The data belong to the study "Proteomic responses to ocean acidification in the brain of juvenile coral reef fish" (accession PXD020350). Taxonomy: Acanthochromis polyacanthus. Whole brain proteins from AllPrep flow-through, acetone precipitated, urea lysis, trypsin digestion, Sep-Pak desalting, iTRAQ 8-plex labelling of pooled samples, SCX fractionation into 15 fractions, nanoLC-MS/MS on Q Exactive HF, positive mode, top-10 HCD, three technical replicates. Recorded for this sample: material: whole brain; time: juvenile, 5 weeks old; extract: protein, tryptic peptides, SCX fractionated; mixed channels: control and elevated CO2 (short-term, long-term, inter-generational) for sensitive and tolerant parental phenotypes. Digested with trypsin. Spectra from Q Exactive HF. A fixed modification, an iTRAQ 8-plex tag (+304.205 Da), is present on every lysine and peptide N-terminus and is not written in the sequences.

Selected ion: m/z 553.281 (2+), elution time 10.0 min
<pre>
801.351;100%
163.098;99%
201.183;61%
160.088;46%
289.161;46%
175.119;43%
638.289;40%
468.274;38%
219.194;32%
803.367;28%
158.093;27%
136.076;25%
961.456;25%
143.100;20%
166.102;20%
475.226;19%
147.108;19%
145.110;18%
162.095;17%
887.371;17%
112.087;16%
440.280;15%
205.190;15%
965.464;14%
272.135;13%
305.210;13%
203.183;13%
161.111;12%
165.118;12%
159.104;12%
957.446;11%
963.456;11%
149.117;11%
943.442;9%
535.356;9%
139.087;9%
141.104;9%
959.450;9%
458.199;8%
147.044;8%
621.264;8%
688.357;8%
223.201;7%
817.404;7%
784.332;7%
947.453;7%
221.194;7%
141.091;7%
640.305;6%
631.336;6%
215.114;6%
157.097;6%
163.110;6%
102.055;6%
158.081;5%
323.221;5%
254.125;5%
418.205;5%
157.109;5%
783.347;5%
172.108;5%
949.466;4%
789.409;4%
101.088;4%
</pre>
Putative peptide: YYGEGGR
Confidence: 99%
Competing matches: nothing close
Mods: only the fixed ones
Formula: C42[13C]7H72N13[15N]O15
Calculated monoisotopic mass: 1104.5507 Da
Explained intensity: 32%
Bonds covered: 5 of 6
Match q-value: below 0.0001
Taxon: Acanthochromis polyacanthus
Order not shown by the fragments: none
Peaks accounted for: 102.055 -> E immonium, 112.087 -> R-NH3 immonium, 136.076 -> Y immonium, 157.109 -> y1-H2O, 158.093 -> y1-NH3, 175.119 -> y1, 215.114 -> y2-NH3, 272.135 -> y3-NH3, 289.161 -> y3, 305.210 -> whole tag, 418.205 -> y4, 440.280 -> a1, 458.199 -> y5-NH3, 468.274 -> b1, 475.226 -> y5, 621.264 -> y6-NH3, 631.336 -> b2, 638.289 -> y6, 688.357 -> b3, 789.409 -> a4, 817.404 -> b4